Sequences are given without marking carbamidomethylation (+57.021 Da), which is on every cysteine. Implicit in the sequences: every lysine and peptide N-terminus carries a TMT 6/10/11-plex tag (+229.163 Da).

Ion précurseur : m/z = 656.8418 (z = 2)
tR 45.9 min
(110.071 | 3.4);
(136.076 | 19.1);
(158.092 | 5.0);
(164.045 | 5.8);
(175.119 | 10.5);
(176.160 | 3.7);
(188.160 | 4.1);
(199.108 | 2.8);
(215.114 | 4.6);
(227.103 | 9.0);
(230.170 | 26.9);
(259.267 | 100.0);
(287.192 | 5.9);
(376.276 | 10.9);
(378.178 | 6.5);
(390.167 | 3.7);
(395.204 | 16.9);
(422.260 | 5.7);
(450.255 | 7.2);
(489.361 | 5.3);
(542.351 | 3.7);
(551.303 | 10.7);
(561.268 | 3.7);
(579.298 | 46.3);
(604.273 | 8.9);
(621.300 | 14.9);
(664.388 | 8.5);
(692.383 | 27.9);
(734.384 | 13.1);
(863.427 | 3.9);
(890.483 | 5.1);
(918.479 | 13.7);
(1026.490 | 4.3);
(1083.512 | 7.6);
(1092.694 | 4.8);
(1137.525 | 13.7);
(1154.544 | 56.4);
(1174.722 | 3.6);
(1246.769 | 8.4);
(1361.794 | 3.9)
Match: GYEIPEYGR (confidence 99%)
Chemical formula: C57[13C]4H90N13[15N]O18; Error: +2.2 ppm; Bonds covered: 6 of 8; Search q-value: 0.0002; Source protein: DNA gyrase subunit A (gyrA, P05653); Organism: Bacillus subtilis; Measured neutral mass: 1311.669 Da
Peak annotations:
(110.071 | 3.4) "none";
(136.076 | 19.1) "immonium Y";
(158.092 | 5.0) "y1-NH3";
(164.045 | 5.8) "none";
(175.119 | 10.5) "y1";
(176.160 | 3.7) "none";
(188.160 | 4.1) "none";
(199.108 | 2.8) "internal PE-CO";
(215.114 | 4.6) "y2-NH3";
(227.103 | 9.0) "internal PE";
(230.170 | 26.9) "whole tag";
(259.267 | 100.0) "none";
(287.192 | 5.9) "b1";
(376.276 | 10.9) "none";
(378.178 | 6.5) "y3-NH3";
(390.167 | 3.7) "internal PEY";
(395.204 | 16.9) "y3";
(422.260 | 5.7) "a2";
(450.255 | 7.2) "b2";
(489.361 | 5.3) "none";
(542.351 | 3.7) "none";
(551.303 | 10.7) "a3";
(561.268 | 3.7) "none";
(579.298 | 46.3) "b3";
(604.273 | 8.9) "y5-NH3";
(621.300 | 14.9) "y5";
(664.388 | 8.5) "a4";
(692.383 | 27.9) "b4";
(734.384 | 13.1) "y6";
(863.427 | 3.9) "y7";
(890.483 | 5.1) "a6";
(918.479 | 13.7) "b6";
(1026.490 | 4.3) "y8";
(1083.512 | 7.6) "none";
(1092.694 | 4.8) "none";
(1137.525 | 13.7) "none";
(1154.544 | 56.4) "none";
(1174.722 | 3.6) "none";
(1246.769 | 8.4) "none";
(1361.794 | 3.9) "none"

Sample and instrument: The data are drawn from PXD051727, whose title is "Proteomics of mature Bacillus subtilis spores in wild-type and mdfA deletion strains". Sample species: Bacillus subtilis PY79. The sample: strain: PY79; material: mature spores; extract: high pH reversed-phase peptide fraction; fraction: 2. Enzymatic digestion was performed using trypsin. The measurements were made on Orbitrap Fusion.